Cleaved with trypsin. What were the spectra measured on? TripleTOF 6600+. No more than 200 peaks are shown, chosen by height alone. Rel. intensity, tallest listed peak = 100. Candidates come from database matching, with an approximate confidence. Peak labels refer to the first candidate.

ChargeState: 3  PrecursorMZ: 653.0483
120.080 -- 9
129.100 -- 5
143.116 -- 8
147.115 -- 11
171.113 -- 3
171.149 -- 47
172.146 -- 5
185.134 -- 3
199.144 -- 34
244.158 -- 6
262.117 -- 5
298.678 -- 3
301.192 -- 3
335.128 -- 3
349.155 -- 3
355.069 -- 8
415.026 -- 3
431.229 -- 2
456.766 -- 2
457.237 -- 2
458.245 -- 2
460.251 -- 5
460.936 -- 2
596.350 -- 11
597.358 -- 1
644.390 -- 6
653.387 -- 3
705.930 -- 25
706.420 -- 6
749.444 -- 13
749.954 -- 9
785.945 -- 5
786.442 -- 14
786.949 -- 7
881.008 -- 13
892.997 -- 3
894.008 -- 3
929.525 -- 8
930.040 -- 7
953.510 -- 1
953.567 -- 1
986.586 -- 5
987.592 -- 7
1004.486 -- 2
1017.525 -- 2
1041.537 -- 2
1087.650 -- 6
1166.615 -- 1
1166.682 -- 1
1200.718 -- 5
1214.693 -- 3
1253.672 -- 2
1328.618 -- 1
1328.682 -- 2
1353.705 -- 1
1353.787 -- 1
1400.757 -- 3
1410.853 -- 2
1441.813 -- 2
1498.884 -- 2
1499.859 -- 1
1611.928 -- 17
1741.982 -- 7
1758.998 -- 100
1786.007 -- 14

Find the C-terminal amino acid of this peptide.
Lysine (K)

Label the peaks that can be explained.
147.115: y(1)
644.390: y(6)
986.586: y(9)
1087.650: y(10)
1200.718: y(11)
1410.853: y(13)
705.930: y(13) 2+
749.444: y(14) 2+
1611.928: y(15)
1758.998: y(16)
929.525: y(17) 2+
199.144: b(2)
460.251: b(4)
1214.693: b(11)
1741.982: y(16)-NH3
171.149: a(2)
143.116: internal VA-CO
171.113: internal VA
262.117: internal FN
120.080: immonium F

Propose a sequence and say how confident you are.
VVFNSPILTDKVVADLVK
P(correct): 0.99

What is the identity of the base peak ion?
At m/z 1758.998: y(16), corresponding to the last 16 residues (FNSPILTDKVVADLVK), charge 1+.